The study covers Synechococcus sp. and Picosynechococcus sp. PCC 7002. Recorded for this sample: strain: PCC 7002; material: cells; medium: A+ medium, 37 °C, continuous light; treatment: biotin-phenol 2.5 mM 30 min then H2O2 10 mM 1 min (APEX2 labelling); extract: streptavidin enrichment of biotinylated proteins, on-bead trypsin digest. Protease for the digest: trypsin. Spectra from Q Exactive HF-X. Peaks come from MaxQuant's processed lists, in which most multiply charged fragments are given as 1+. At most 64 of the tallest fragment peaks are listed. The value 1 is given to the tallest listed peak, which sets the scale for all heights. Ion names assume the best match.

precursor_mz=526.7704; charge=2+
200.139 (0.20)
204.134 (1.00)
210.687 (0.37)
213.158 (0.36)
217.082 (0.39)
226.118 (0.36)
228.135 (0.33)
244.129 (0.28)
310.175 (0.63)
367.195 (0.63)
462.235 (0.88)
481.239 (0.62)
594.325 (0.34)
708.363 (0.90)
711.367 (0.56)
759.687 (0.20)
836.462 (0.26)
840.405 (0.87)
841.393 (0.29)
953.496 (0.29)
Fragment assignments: {"200.139": "int NI-CO", "204.134": "y2", "217.082": "b2", "228.135": "int NI", "244.129": "int DK", "367.195": "y3", "481.239": "y4", "594.325": "y5", "708.363": "y6", "836.462": "y7"}
Peptide: TDKNINYGK 0.99
Mass error: -3.4 ppm; Share of listed intensity explained: 51%; Cleavages seen: 6 of 8; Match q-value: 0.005; Protein: Cytochrome f (petA, P26293); Location: 178-186; Order not shown by the fragments: T1-D2, G8-K9